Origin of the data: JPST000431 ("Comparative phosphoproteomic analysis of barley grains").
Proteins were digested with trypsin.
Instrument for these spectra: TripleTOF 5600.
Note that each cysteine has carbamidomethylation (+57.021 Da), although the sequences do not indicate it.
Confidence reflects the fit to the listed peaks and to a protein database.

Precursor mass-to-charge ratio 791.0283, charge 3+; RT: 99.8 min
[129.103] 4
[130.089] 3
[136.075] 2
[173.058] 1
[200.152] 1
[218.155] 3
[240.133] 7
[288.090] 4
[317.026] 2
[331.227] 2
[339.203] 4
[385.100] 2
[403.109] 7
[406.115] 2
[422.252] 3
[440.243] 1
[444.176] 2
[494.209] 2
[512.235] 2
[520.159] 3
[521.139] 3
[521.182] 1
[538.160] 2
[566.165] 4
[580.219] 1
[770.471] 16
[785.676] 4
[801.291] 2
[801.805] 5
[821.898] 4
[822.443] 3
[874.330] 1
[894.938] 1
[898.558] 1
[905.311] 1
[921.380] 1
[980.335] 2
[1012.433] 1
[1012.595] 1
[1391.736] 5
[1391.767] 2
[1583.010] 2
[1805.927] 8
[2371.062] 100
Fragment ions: 331.227 (y3), 770.471 (y8), 1012.595 (y10), 1391.736 (y14), 1805.927 (y18), 173.058 (b2), 403.109 (b4), 566.165 (b5), 980.335 (b9), 801.291 (b15 2+), 129.103 (y1-H2O), 130.089 (y1-NH3), 894.938 (y18-NH3 2+), 385.100 (b4-H2O), 2371.062 (precursor), 240.133 (internal PAA), 339.203 (internal PAAV), 136.075 (Y immonium)
Peptide: GDDDYYGGHGQGHNQPAAVTLAK (prob. 90%)
Modified residues: none; Elemental formula: C101H147N31O36; Calculated mass: 2370.0625 Da; Backbone bonds with an ion: 7 of 22; Neutral mass: 2370.063 Da